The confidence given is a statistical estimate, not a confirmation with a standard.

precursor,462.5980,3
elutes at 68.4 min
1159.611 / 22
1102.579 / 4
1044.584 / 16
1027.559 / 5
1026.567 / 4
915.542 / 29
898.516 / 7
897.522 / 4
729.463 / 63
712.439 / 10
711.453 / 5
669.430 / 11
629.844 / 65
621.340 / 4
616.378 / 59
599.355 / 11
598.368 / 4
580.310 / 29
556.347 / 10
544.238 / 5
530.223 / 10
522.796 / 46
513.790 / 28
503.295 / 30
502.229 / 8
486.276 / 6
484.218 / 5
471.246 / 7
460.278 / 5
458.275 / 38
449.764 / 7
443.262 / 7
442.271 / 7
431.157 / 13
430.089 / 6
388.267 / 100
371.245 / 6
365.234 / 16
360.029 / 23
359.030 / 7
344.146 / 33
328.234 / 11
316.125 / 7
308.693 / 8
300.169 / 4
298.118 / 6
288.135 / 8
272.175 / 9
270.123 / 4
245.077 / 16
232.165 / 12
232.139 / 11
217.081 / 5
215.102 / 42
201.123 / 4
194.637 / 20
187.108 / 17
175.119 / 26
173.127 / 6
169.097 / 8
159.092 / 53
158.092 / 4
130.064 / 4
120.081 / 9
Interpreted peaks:
| m/z | ion |
|---|---|
| 175.119 | y1 +R |
| 232.139 | y2 +G |
| 388.267 | y3 +K[Dimethyl] |
| 194.637 | y3(2+) |
| 503.295 | y4 +D |
| 616.378 | y5 +L |
| 308.693 | y5(2+) |
| 729.463 | y6 +L |
| 365.234 | y6(2+) |
| 915.542 | y7 +W |
| 458.275 | y7(2+) |
| 1044.584 | y8 +E |
| 522.796 | y8(2+) |
| 1159.611 | y9 +D |
| 580.310 | y9(2+) |
| 629.844 | y10(2+) +V |
| 471.246 | b4 |
| 158.092 | y1-NH3 |
| 598.368 | y5-H2O |
| 599.355 | y5-NH3 |
| 711.453 | y6-H2O |
| 712.439 | y6-NH3 |
| 898.516 | y7-NH3 |
| 449.764 | y7-NH3(2+) |
| 1026.567 | y8-H2O |
| 1027.559 | y8-NH3 |
| 513.790 | y8-H2O(2+) |
| 187.108 | int. VD-CO |
| 215.102 | int. VD |
| 217.081 | int. DE-CO |
| 245.077 | int. DE |
| 272.175 | int. WL-CO |
| 300.169 | int. WL |
| 344.146 | int. VDE |
| 431.157 | int. DEW |
| 530.223 | int. VDEW |
| 544.238 | int. DEWL |
| 159.092 | imm. W |
Ranking: {"[Dimethyl]-VVDEWLLDK[Dimethyl]GR": "probable"}
Modifications: dimethylation on the N-terminus and dimethylation on K9
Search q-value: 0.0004

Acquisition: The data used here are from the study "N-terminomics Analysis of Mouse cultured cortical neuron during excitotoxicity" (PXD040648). The sample under study is from Mus musculus. Sample details: strain: C57BL/6; material: primary cortical neurons (embryonic, 7 days in vitro); medium: neurobasal medium with B27; extract: N-terminal peptide enrichment (TAILS); fraction: fraction 2. The protein sample was treated with trypsin for digestion. For these measurements the instrument was LTQ Orbitrap and fragmentation was done by HCD.